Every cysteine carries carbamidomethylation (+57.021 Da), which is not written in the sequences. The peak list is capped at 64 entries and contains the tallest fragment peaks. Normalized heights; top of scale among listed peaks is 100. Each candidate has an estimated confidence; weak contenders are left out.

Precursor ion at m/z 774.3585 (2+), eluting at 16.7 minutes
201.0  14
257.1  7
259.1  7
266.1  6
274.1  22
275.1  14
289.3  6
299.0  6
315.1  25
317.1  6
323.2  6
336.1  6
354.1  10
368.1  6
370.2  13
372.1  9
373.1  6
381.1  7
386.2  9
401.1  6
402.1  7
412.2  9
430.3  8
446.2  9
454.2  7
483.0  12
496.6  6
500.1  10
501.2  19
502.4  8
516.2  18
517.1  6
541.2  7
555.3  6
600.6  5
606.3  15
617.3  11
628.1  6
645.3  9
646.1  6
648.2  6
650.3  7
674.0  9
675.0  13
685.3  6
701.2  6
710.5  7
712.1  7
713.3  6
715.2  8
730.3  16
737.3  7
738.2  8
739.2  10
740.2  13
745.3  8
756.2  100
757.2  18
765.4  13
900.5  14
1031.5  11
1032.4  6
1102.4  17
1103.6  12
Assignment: AENMAMYSTHHKK
How sure: 0.99
Could also be: none
Chemical formula: C65H102N20O20S2
Calculated mass: 1546.7021 Da
Intensity explained: 28%
Bonds covered: 8 of 12
Precursor neutral mass: 1546.702 Da
Residues whose order the peaks leave open: A1-E2, T9-H10, H11-K13
Fragment ions: y3 +HKK = 412.2 | y5 +TH = 650.3 | y6 +S = 737.3 | y7 +Y = 900.5 | y8 +M = 1031.5 | y8++ = 516.2 | y9 +A = 1102.4 | y10++ +M = 617.3 | b2 +AE = 201.0 | b3 +N = 315.1 | b4 +M = 446.2 | b6 +AM = 648.2 | y2-H2O = 257.1 | b5-NH3 = 500.1 | parent-H2O++ = 765.4 | y8 isotope = 1032.4 | y9 isotope = 1103.6

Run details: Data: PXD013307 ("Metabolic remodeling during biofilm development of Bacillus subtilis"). This one is from Bacillus subtilis subsp. subtilis NCIB 3610 = ATCC 6051 = DSM 10. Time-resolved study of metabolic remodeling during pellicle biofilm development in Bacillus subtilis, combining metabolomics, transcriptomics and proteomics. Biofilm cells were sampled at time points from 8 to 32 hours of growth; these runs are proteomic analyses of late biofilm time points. The sample: strain: NCIB 3610; material: pellicle biofilm cells; time: 32 h. Proteins were cut into peptides with trypsin. Peptides were fragmented with HCD. Low-resolution MS/MS; allow 0.5 m/z on fragment masses.